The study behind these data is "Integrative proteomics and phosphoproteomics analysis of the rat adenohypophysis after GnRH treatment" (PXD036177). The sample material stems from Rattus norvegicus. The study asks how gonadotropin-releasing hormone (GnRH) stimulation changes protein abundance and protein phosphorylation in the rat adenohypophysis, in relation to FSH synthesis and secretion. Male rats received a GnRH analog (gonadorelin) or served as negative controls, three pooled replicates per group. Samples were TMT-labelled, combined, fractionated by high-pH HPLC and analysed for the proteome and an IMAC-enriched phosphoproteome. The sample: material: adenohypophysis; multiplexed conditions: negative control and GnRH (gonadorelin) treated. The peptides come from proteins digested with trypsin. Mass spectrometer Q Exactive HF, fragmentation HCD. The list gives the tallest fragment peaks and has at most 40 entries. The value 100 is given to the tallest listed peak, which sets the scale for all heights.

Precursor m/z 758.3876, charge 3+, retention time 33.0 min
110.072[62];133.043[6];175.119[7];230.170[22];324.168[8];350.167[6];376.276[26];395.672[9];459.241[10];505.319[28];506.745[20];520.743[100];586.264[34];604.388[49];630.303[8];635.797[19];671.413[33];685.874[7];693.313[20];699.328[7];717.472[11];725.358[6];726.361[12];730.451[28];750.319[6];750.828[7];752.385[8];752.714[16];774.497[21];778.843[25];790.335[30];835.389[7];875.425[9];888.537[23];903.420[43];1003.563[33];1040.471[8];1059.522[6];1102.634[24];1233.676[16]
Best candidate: [TMT6plex]-NDGNC[Carbamidomethyl]IHMVDNGIVEK[TMT6plex]
Probability: 0.99
Also possible: none
Elemental formula: C89[13C]8H159N25[15N]2O31S2
Monoisotopic mass: 2272.1346 Da
Bonds covered: 13 of 15
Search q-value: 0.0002
From protein: Rap1 GTPase-GDP dissociation stimulator 1 (Rap1gds1, A0A0G2K1D2)
Taxon: Rattus norvegicus
Precursor neutral mass: 2272.141 Da
Peak annotations: 110.072 = imm H, 133.043 = imm C(cam), 230.170 = whole tag, 376.276 = y1, 459.241 = b2, 505.319 = y2, 520.743 = b7^2, 586.264 = b8^2, 604.388 = y3, 630.303 = b4, 635.797 = b9^2, 685.874 = y10^2, 693.313 = b10^2, 717.472 = y4, 752.385 = parent-18^3, 752.714 = parent-17^3, 774.497 = y5, 778.843 = b12^2, 790.335 = b5, 835.389 = b13^2, 875.425 = a6, 888.537 = y6, 903.420 = b6, 1003.563 = y7, 1040.471 = b7, 1102.634 = y8, 1233.676 = y9